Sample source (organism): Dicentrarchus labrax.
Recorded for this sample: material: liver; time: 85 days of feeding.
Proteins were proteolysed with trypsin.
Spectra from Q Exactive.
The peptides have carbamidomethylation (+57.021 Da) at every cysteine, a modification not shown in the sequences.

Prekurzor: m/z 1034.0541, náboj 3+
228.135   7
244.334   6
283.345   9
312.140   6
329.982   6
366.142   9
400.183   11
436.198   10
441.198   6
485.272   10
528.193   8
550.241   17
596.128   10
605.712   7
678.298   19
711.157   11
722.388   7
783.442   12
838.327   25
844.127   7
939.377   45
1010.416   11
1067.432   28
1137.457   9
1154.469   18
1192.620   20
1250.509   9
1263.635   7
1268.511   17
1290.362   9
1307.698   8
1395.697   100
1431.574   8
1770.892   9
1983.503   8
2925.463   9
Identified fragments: y3 (436.198), y4 (550.241), y5 (678.298), y6 (838.327), y7 (939.377), y8 (1010.416), y9 (1067.432), y10 (1154.469), y11 (1268.511), y12 (1431.574), b2 (228.135), b4 (400.183), y11-H2O (1250.509), internal CDCC (596.128)
Rank 1: INDGICDCCDTTDEYNSGATCQNTCR
Estimated confidence: 90%
Modifications: only the fixed ones
Calculated mass: 3099.1369 Da
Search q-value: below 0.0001
Source protein: Glucosidase 2 subunit beta (prkcsh, A0A8P4GI38)
Protein positions: 109-134
Neutral mass: 3099.140 Da
Order taken from the database: I1-N2, D3-G4, I5-E14, T24-R26